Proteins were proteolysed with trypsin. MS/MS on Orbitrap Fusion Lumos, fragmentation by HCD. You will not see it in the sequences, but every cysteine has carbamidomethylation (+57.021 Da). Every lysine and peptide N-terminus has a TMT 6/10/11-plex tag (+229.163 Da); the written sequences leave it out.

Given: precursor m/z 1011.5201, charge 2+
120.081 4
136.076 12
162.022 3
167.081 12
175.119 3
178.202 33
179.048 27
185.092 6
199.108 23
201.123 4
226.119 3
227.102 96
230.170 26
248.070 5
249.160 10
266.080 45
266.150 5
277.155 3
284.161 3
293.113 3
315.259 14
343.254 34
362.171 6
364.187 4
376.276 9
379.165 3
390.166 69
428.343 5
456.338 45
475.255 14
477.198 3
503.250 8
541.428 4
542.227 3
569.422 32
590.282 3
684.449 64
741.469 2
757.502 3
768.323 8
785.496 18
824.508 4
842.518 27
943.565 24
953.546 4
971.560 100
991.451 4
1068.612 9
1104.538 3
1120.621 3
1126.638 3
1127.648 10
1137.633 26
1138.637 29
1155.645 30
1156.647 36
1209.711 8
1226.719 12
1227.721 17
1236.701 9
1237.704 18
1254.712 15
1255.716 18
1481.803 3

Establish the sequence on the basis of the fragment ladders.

Since the precursor at m/z 1011.5201 has charge 2+, its neutral mass is 2021.026 Da.

y series, C-terminal end first, starting from the mass of water plus a proton (19.018):
y1 179.048: +160.030 = C(+57.02)
y2 266.080: +87.032 = S
y3 379.165: +113.085 = L/I
y4 542.227: +163.062 = Y
y6 768.323: +226.096 = a mass that would fit E + P
End of the y ladder to MH+: 1253.71 = residues not identified by this step

b ions in order from the N-terminus, measured from a proton (1.007):
b1 343.254: +342.247 = L/I with the terminal +229.16
b2 456.338: +113.084 = L/I
b3 569.422: +113.084 = L/I
b4 684.449: +115.027 = D
b5 785.496: +101.047 = T
b6 842.518: +57.022 = G
b7 971.560: +129.042 = E
b8 1068.612: +97.052 = P
b9 1155.645: +87.033 = S
b10 1254.712: +99.067 = V

What the steps support is LLLDTGEPSV[gap 226.096]YLSC; they leave the rest open. I and L are not distinguished.

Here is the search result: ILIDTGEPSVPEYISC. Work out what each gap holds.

The gap of 226.096 is PE, calculated 226.095.
The peptide's calculated mass is 2021.023 Da.

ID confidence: near certain, 99%
Ion assignments: b7 971.560, internal EP 227.102, internal PEY 390.166, b4 684.449, y2 266.080, b2 456.338, b9 M+1 1156.647, b1 343.254, b3 569.422, b9 1155.645, b9-H2O M+1 1138.637, b6 842.518, y1 179.048, b9-H2O 1137.633, intact tag 230.170, a7 943.565, internal EP-CO 199.108, b10 M+1 1255.716, b5 785.496, a10 M+1 1227.721, b10 1254.712, a1 315.259, imm. Y 136.076, a10 1226.719, internal PS-H2O 167.081, internal YI-CO 249.160, a9 1127.648, b10-H2O 1236.701, b8 1068.612, internal PEYI 503.250, y6 768.323, internal PS 185.092, internal PSV-H2O 266.150, a2 428.343, y2-H2O 248.070, a3 541.428, internal YIS 364.187, b7-H2O 953.546, internal IS 201.123, b6-H2O 824.508, y3 379.165, a5 757.502, y4 542.227, internal YI 277.155, internal PEYIS 590.282, internal EY 293.113, internal PSV 284.161